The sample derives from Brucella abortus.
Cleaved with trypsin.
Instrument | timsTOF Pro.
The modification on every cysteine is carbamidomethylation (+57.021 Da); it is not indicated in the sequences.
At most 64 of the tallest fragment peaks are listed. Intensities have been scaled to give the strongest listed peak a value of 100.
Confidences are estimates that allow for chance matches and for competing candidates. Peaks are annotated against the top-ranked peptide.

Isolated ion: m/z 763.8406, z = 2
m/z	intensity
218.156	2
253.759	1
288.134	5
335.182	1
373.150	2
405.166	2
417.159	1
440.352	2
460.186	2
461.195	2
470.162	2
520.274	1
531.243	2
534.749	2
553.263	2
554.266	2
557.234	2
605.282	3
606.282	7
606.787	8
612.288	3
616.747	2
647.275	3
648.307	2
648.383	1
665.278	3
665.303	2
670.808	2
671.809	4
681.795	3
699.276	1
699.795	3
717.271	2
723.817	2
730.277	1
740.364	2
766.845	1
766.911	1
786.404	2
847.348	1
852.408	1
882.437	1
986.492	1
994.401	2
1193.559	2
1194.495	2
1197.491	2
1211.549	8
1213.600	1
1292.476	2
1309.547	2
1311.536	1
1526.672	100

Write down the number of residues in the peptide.
The peptide is 14 residues long.

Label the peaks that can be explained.
288.134  a2
373.150  b3
460.186  b4
553.263  y5
606.282  y12(2+)
606.787  y12(2+)+i
670.808  y13(2+)
681.795  b13-H2O(2+)
699.276  b7-H2O
717.271  b7
1193.559  y12-H2O
1194.495  b11
1211.549  y12
1309.547  b12
1526.672  precursor

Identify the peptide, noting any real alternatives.
WEGSGEAEKGYDAK
Conf.: high

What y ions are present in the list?
y5, y12 and y13.

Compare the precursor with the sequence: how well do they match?
The calculated value is m/z 763.8415, and the resulting error is -1.2 ppm.

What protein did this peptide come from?
GDP-mannose 4,6-dehydratase (gmd, Q57EK3), residues 276 to 289.

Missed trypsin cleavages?
Missed after K9; count 1.